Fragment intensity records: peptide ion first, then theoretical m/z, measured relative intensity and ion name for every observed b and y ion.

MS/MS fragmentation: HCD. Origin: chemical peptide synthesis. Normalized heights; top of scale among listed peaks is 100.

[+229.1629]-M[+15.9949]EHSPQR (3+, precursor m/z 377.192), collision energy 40
175.119,88 "y1"
200.619,19 "y3++"
244.135,5 "y4++"
303.178,30 "y2"
322.157,5 "b3++"
377.206,14 "b1"
400.230,100 "y3"
487.262,57 "y4"
506.248,17 "b2"
624.321,3 "y5"

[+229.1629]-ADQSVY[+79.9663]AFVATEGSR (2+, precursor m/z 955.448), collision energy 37
175.119,26 "y1"
262.151,5 "y2"
301.207,26 "b1"
319.172,48 "y3"
416.234,100 "b2"
448.215,11 "y4"
544.293,24 "b3"
549.263,14 "y5"
620.300,21 "y6"
631.325,21 "b4"
719.368,8 "y7"
730.393,21 "b5"
866.437,7 "y8"
937.474,11 "y9"
973.423,8 "b6"
1044.460,12 "b7"
1180.503,6 "y10"
1191.528,11 "b8"
1279.572,4 "y11"
1290.597,6 "b9"
1361.634,3 "b10"
1366.604,7 "y12"
1494.662,2 "y13"
1591.724,2 "b12"
1609.689,3 "y14"
1735.778,3 "b14"

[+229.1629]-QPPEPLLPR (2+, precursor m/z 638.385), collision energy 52
175.119,43 "y1"
272.172,52 "y2"
298.200,2 "y5++"
358.229,100 "b1"
385.256,11 "y3"
455.282,10 "b2"
498.340,4 "y4"
552.334,1 "b3"
595.393,45 "y5"
681.377,27 "b4"
724.435,2 "y6"
821.488,5 "y7"
918.541,7 "y8"

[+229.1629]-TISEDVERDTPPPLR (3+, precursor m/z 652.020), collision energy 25
175.119,47 "y1"
290.184,8 "y5++"
331.218,7 "b1"
385.256,2 "y3"
444.302,6 "b2"
476.272,17 "y8++"
482.309,7 "y4"
531.334,3 "b3"
540.793,2 "y9++"
579.361,24 "y5"
580.311,7 "b8++"
590.328,100 "y10++"
637.825,40 "b9++"
647.841,16 "y11++"
660.377,8 "b4"

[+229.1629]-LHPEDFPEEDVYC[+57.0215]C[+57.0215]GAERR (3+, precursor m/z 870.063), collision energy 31
175.119,13 "y1"
331.220,10 "y2"
343.254,27 "b1"
411.221,9 "b5++"
454.695,3 "y7++"
480.313,39 "b2"
484.756,6 "b6++"
585.761,51 "y9++"
597.803,3 "b8++"
643.274,10 "y10++"
706.409,4 "b4"
707.796,9 "y11++"
719.838,21 "b10++"
820.843,10 "y13++"
821.435,37 "b5"
894.377,78 "y14++"
951.891,12 "y15++"
968.504,17 "b6"
1016.412,7 "y16++"
1064.939,100 "y17++"
1071.446,4 "y8"
1133.468,27 "y18++"
1170.514,10 "y9"
1194.599,5 "b8"
1217.536,10 "b18++"
1323.642,5 "b9"
1438.669,13 "b10"

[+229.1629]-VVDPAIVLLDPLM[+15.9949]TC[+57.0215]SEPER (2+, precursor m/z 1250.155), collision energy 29
175.119,3 "y1"
329.239,13 "b1"
401.214,8 "y3"
428.307,12 "b2"
543.334,100 "b3"
640.387,1 "b4"
711.424,7 "b5"
777.320,1 "y6"
824.508,16 "b6"
878.367,2 "y7"
923.576,13 "b7"
1036.660,10 "b8"
1149.745,9 "b9"
1235.539,55 "y10"
1264.771,52 "b10"
1350.566,7 "y11"
1463.651,5 "y12"
1576.734,6 "y13"
1675.803,8 "y14"
1788.887,2 "y15"
1956.977,27 "y17"

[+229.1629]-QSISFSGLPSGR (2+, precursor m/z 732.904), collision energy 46
175.119,81 "y1"
232.140,16 "y2"
319.172,6 "y3"
358.229,100 "b1"
416.225,65 "y4"
445.261,98 "b2"
529.309,9 "y5"
558.345,48 "b3"
586.331,18 "y6"
645.377,62 "b4"
673.363,14 "y7"
792.445,20 "b5"
820.431,9 "y8"
879.477,21 "b6"
907.463,15 "y9"
936.499,32 "b7"
1020.547,4 "y10"
1049.583,3 "b8"
1107.579,9 "y11"

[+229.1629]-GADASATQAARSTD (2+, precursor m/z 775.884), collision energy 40
134.045,1 "y1"
235.092,6 "y2"
287.192,23 "b1"
322.124,3 "y3"
358.229,17 "b2"
473.256,100 "b3"
478.226,7 "y4"
544.293,22 "b4"
549.263,4 "y5"
615.325,19 "b11++"
620.300,7 "y6"
631.325,32 "b5"
658.841,3 "b12++"
702.362,40 "b6"
709.365,6 "b13++"
748.358,5 "y7"
803.410,20 "b7"
849.406,6 "y8"
920.443,7 "y9"
931.468,15 "b8"
1002.505,10 "b9"
1007.475,9 "y10"
1073.542,6 "b10"
1078.512,49 "y11"
1193.539,6 "y12"
1264.576,6 "y13"

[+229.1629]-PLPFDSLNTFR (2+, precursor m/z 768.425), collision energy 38
175.119,39 "y1"
322.187,10 "y2"
327.223,8 "b1"
423.235,10 "y3"
440.307,88 "b2"
537.278,5 "y4"
537.360,2 "b3"
548.775,1 "y9++"
650.362,4 "y5"
684.428,7 "b4"
737.394,100 "y6"
799.455,38 "b5"
852.421,5 "y7"
886.487,16 "b6"
999.571,8 "b7"
1096.542,47 "y9"
1113.614,5 "b8"
1209.626,6 "y10"
1214.662,2 "b9"

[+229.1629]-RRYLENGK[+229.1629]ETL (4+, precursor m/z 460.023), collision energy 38
132.102,39 "y1"
233.150,27 "y2"
316.526,11 "b5+++"
354.540,16 "b6+++"
373.547,28 "b7+++"
474.285,22 "b5++"
492.633,77 "b8+++"
531.306,21 "b6++"
535.647,100 "b9+++"
559.817,15 "b7++"
569.330,14 "b10+++"